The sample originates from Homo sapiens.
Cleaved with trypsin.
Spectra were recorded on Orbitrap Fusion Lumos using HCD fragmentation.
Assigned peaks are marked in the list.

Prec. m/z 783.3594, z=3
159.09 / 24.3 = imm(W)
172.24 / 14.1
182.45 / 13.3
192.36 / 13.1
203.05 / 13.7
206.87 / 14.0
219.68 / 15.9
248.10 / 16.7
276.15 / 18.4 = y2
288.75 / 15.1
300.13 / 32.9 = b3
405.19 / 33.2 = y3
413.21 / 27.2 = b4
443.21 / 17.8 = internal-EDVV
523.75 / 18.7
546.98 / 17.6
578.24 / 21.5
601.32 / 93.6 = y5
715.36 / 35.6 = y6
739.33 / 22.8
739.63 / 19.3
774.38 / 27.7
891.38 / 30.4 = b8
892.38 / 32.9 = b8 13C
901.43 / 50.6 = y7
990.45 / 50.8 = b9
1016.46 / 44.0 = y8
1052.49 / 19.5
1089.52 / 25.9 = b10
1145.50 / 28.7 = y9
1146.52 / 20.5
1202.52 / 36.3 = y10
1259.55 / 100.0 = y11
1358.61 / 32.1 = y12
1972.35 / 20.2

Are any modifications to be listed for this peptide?
The answer is no.

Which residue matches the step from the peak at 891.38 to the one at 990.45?
That is a gap of 99.07, so it matches valine (V) (residue mass 99.07).

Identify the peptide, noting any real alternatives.
ANNIAYEDVVGGEDWNPVEEK
Chance of being right: 99%
Other possibilities: none

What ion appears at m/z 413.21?
The ion observed at m/z 413.21 is b4. It represents the first 4 residues (ANNI), charge 1+.

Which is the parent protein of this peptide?
Secretogranin-2 (SCG2, P13521), residues 236 to 256.

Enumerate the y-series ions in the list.
y2, y3, y5, y6, y7, y8, y9, y10, y11 and y12.

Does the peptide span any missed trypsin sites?
None present.